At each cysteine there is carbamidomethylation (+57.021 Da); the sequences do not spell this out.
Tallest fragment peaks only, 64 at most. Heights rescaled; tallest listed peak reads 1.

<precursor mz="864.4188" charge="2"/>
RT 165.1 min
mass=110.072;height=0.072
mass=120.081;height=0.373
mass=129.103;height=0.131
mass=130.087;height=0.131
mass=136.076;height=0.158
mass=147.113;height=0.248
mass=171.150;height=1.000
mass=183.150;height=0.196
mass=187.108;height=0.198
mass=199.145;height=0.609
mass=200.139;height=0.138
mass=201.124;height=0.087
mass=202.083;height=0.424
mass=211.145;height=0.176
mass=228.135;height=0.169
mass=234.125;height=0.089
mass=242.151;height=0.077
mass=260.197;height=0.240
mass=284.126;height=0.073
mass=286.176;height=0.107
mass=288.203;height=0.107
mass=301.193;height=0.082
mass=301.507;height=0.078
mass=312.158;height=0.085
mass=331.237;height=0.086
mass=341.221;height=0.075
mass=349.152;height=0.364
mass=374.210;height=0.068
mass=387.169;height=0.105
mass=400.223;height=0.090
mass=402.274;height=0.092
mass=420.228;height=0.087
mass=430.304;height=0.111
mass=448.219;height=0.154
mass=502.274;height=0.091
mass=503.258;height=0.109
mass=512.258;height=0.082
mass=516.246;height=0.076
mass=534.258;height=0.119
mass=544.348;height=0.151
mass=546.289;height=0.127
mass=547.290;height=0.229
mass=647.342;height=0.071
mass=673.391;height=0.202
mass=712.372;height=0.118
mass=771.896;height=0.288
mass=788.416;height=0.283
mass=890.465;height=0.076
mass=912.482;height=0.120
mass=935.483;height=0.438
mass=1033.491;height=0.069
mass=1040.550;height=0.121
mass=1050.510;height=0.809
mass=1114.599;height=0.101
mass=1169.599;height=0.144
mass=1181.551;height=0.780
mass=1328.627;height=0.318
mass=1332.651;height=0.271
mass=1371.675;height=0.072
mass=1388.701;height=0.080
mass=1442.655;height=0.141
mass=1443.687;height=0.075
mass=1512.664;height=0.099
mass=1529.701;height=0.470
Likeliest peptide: VVSNFMDFDENGILK
Estimated probability: 0.99
Modified residues: none
Calculated mass: 1726.8236 Da
Protein's organism: Gallus gallus
Residues the ladder does not order: G12-I13
Annotated peaks:
m/z 120.08: imm F
m/z 129.10: y1-H2O
m/z 130.09: y1-NH3
m/z 147.11: y1
m/z 171.15: a2
m/z 187.11: int. VS
m/z 199.15: b2
m/z 202.08: int. SN
m/z 260.20: y2
m/z 286.18: b3
m/z 349.15: int. SNF
m/z 400.22: b4
m/z 430.30: y4
m/z 448.22: int. VSNF
m/z 544.35: y5
m/z 547.29: b5
m/z 673.39: y6
m/z 788.42: y7
m/z 935.48: y8
m/z 1033.49: y9-NH3
m/z 1050.51: y9
m/z 1181.55: y10
m/z 1328.63: y11
m/z 1442.66: y12
m/z 1512.66: y13-NH3
m/z 1529.70: y13

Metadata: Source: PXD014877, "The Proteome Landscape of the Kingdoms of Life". Conditions of this sample: organism: Gallus gallus; fraction: high-pH fraction 7. Protease used: trypsin. MS/MS on Q Exactive, fragmentation by HCD.